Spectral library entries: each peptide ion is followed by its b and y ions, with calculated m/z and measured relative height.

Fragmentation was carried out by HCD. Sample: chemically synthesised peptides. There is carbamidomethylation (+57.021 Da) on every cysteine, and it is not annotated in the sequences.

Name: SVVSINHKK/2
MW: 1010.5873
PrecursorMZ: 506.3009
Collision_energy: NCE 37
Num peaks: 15
147.113 120 y(1)
187.108 999 b(2)
275.208 130 y(2)
286.176 80 b(3)
320.200 30 y(5)(2+)
363.716 140 y(6)(2+)
373.208 20 b(4)
412.267 220 y(3)
413.251 170 y(7)(2+)
462.785 10 y(8)(2+)
526.310 220 y(4)
639.394 150 y(5)
726.426 699 y(6)
737.394 10 b(7)
825.494 569 y(7)

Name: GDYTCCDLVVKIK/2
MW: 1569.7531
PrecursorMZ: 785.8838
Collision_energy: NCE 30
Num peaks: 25
147.113 609 y(1)
173.056 80 b(2)
260.197 599 y(2)
336.119 490 b(3)
388.292 999 y(3)
437.167 430 b(4)
487.360 719 y(4)
567.804 559 y(9)(2+)
586.429 360 y(5)
597.197 100 b(5)
618.328 669 y(10)(2+)
699.513 340 y(6)
699.860 679 y(11)(2+)
757.228 40 b(6)
757.373 80 y(12)(2+)
814.540 370 y(7)
872.255 40 b(7)
974.570 759 y(8)
985.339 130 b(8)
1084.407 250 b(9)
1134.601 999 y(9)
1183.476 110 b(10)
1235.649 519 y(10)
1398.712 30 y(11)
1424.655 140 b(12)

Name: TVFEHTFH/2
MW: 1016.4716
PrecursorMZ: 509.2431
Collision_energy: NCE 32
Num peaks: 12
156.077 320 y(1)
201.123 999 b(2)
271.130 130 y(4)(2+)
303.145 140 y(2)
358.174 140 b(6)(2+)
404.193 190 y(3)
409.185 250 y(6)(2+)
458.719 80 y(7)(2+)
541.252 260 y(4)
614.293 20 b(5)
670.294 130 y(5)
817.363 519 y(6)